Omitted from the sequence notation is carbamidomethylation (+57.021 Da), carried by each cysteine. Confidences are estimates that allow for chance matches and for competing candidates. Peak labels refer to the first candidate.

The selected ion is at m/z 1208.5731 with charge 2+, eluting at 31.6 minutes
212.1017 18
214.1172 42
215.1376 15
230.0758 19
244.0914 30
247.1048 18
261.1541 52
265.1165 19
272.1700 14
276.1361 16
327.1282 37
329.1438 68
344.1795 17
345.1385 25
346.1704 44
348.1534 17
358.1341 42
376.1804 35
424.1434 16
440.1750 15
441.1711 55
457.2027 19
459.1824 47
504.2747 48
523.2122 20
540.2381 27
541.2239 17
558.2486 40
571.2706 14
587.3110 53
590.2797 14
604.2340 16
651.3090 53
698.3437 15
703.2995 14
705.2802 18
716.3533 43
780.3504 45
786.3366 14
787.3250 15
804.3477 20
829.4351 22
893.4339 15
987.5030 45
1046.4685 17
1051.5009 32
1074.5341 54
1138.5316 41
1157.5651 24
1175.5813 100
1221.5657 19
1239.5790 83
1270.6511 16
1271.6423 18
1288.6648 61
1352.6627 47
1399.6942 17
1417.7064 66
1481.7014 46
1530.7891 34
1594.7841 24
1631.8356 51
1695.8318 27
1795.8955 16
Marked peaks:
mz,ion
261.1541,y2
376.1804,y3
504.2747,y4
651.3090,y5
780.3504,y6
893.4339,y7
1051.5009,y9
1138.5316,y10
1239.5790,y11
1352.6627,y12
1481.7014,y13
1594.7841,y14
1695.8318,y15
214.1172,b2
329.1438,b3
457.2027,b4
558.2486,b5
587.3110,y5-CH4SO
716.3533,y6-CH4SO
829.4351,y7-CH4SO
987.5030,y9-CH4SO
1074.5341,y10-CH4SO
1175.5813,y11-CH4SO
1221.5657,y11-H2O
1288.6648,y12-CH4SO
1417.7064,y13-CH4SO
1530.7891,y14-CH4SO
1631.8356,y15-CH4SO
440.1750,b4-NH3
540.2381,b5-H2O
541.2239,b5-NH3
703.2995,b6-H2O
804.3477,b7-H2O
1046.4685,b9-H2O
215.1376,int TL
230.0758,int ND
244.0914,int DQ
247.1048,int TY-H2O
265.1165,int TY
276.1361,int M[Oxidation]K
327.1282,int DQT-H2O
344.1795,int TLE
345.1385,int DQT
358.1341,int NDQ
459.1824,int NDQT
Possible sequences:
  VNDQTYTLEITSGTIEM[Oxidation]KDNK [99%]
Molecular formula: C101H166N26O40S | Calculated mass: 2415.1475 Da | Precursor error: -6.6 ppm | Matched intensity: 81% | Bonds covered: 17 of 20 | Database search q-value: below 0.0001 | Source protein: H+-transporting two-sector ATPase, delta/epsilon subunit (atpC, A5FLS0) | Observed mass: 2415.132 Da | Order taken from the database: V1-N2, G13-T14, N20-K21

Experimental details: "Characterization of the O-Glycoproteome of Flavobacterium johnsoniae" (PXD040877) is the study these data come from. Organism: Flavobacterium johnsoniae UW101. Experimental condition: strain: UW101; material: soluble fraction; extract: SDS-PAGE gel bands, trypsin digest. Proteins were subjected to digestion with trypsin. What were the spectra measured on? Orbitrap Fusion Lumos.